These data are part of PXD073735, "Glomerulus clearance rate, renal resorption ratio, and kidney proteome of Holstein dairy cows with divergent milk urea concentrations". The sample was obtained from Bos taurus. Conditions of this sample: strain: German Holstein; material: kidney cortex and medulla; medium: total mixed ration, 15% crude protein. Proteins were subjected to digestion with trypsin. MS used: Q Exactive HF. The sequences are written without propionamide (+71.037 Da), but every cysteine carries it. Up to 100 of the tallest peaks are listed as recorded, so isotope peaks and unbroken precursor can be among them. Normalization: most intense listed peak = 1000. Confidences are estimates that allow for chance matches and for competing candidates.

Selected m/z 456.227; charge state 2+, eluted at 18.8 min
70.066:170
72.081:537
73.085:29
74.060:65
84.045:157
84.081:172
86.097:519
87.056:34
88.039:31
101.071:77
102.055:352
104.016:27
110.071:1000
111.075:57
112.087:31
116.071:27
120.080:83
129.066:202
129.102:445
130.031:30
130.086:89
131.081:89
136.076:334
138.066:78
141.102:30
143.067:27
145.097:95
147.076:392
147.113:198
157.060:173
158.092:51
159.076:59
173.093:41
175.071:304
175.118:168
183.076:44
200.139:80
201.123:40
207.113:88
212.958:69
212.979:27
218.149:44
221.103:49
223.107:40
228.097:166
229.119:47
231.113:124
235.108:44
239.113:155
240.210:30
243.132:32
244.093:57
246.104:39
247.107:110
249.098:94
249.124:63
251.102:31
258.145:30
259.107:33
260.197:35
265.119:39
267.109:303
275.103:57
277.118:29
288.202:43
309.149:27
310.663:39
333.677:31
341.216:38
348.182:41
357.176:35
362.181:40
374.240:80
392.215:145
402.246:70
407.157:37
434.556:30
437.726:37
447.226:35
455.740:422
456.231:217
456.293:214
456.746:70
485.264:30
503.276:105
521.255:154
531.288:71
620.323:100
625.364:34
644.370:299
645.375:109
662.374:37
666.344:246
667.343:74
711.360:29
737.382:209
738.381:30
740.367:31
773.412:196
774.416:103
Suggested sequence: SSAYENLK 99%
PTMs: none
Elemental formula: C39H62N10O15
Monoisotopic mass: 910.4396 Da
Matched intensity: 36%
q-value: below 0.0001
Taxon: Bos taurus
Order taken from the database: none
Peak assignments: 84.045 [immonium E-18] | 84.081 [immonium K-17] | 86.097 [immonium L/I] | 87.056 [immonium N] | 102.055 [immonium E] | 129.102 [y1-18] | 130.086 [y1-17] | 136.076 [immonium Y] | 147.076 [a2] | 147.113 [y1] | 157.060 [b2-18] | 175.071 [b2] | 228.097 [b3-18] | 260.197 [y2] | 333.677 [y5(2+)] | 357.176 [internal ENL] | 374.240 [y3] | 407.157 [internal YEN] | 503.276 [y4] | 666.344 [y5] | 667.343 [y5+i] | 737.382 [y6] | 738.381 [y6+i]